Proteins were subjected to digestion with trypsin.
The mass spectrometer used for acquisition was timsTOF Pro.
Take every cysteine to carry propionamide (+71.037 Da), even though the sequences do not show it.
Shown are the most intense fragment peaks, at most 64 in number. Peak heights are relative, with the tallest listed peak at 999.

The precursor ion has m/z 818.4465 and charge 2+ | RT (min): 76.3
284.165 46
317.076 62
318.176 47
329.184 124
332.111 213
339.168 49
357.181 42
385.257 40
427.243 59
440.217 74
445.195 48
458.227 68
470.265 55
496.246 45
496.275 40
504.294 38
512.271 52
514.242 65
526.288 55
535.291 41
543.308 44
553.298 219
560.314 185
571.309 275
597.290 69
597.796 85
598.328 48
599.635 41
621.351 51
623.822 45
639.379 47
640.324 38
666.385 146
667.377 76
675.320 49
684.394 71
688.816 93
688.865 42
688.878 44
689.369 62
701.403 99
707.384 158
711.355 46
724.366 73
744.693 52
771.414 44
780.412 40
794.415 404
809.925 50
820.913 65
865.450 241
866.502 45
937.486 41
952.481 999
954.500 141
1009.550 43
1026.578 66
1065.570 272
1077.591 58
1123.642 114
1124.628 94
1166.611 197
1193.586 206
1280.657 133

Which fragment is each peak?
- y6, 560.31
- y7 +F, 707.38
- y8 +S, 794.42
- y9 +A, 865.45
- y10 +S, 952.48
- y11 +I, 1065.57
- y12 +T, 1166.61
- y13 +N, 1280.66
- b4, 470.27
- b5 +T, 571.31
- b6 +I, 684.39
- b7 +S, 771.41
- y7-H2O, 689.37
- y14-NH3++, 688.87
- b5-H2O, 553.30
- b6-H2O, 666.39
- precursor-NH3++, 809.93
- internal INT, 329.18
- internal EINT, 458.23

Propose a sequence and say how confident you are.
IEINTISASFGGLASR - 99%

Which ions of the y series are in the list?
y6, y7, y8, y9, y10, y11, y12 and y13.

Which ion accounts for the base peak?
The signal at m/z 952.481 is annotated y10: the last 10 residues (SASFGGLASR), charge 1+.

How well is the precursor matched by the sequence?
The m/z should be 818.4387 in theory, so the error is +9.6 ppm.

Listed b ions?
b4, b5, b6 and b7.